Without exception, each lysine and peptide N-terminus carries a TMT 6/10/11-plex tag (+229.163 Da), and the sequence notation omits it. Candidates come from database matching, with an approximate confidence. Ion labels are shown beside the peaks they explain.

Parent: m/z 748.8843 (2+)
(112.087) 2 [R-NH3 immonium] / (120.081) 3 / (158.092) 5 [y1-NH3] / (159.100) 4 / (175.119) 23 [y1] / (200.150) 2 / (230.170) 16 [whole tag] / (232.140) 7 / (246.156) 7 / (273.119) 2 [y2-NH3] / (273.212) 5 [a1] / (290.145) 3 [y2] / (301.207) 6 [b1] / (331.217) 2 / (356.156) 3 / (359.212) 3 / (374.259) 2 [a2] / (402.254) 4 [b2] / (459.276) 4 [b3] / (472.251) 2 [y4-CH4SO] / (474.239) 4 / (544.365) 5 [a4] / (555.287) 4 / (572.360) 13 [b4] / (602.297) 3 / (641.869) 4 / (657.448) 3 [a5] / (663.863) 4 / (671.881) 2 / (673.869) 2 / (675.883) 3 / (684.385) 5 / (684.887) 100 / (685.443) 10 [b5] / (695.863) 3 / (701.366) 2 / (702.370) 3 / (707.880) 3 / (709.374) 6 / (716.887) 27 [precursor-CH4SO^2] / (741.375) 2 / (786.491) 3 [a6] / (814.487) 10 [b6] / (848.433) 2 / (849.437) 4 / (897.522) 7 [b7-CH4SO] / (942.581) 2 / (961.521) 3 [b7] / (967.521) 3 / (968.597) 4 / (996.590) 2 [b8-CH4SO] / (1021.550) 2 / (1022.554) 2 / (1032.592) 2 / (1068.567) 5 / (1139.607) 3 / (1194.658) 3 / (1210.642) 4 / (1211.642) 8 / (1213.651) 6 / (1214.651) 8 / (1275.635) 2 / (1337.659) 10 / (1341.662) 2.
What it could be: {"ATGIIEM[+15.9949]VM[+15.9949]DR": "99%"}
PTMs: oxidation on M7 and oxidation on M9
Share of listed intensity explained: 38%
Bond coverage: 9 of 10
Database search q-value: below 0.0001
Species: Equus caballus

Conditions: The sample originates from Equus caballus. Protease for the digest: trypsin. MS used: Q Exactive HF.